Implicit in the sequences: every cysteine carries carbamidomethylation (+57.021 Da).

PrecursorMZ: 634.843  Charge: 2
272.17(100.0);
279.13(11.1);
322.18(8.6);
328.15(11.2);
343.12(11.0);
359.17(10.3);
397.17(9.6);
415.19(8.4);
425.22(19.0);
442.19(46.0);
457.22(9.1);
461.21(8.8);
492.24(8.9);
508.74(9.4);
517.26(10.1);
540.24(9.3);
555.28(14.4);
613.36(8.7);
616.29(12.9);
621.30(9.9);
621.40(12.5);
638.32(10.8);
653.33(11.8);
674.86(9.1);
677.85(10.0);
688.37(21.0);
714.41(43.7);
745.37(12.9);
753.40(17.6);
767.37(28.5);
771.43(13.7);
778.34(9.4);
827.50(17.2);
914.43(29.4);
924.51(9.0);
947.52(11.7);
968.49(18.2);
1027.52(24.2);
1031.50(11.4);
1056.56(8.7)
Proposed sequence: [Delta:H(2)C(2)]-VSDNITLLDPR
Confidence in the match: 90%
Modifications: an acetaldehyde adduct on the N-terminus
Bonds covered: 6 of 10
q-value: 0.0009
Neutral mass: 1267.671 Da
Ion assignments:
272.17(100.0) (y2);
279.13(11.1) (?);
322.18(8.6) (?);
328.15(11.2) (b3);
343.12(11.0) (?);
359.17(10.3) (?);
397.17(9.6) (?);
415.19(8.4) (?);
425.22(19.0) (?);
442.19(46.0) (b4);
457.22(9.1) (?);
461.21(8.8) (?);
492.24(8.9) (?);
508.74(9.4) (?);
517.26(10.1) (?);
540.24(9.3) (?);
555.28(14.4) (b5);
613.36(8.7) (y5);
616.29(12.9) (?);
621.30(9.9) (?);
621.40(12.5) (?);
638.32(10.8) (b6-H2O);
653.33(11.8) (?);
674.86(9.1) (?);
677.85(10.0) (?);
688.37(21.0) (?);
714.41(43.7) (y6);
745.37(12.9) (?);
753.40(17.6) (?);
767.37(28.5) (?);
771.43(13.7) (?);
778.34(9.4) (?);
827.50(17.2) (y7);
914.43(29.4) (?);
924.51(9.0) (y8-NH3);
947.52(11.7) (?);
968.49(18.2) (?);
1027.52(24.2) (?);
1031.50(11.4) (?);
1056.56(8.7) (y9)

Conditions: The origin of the sample is Arabidopsis thaliana. Experimental condition: extract: IgG bead affinity purification, in-gel tryptic digest. Digestion was done with trypsin. Mass spectrometer: maXis.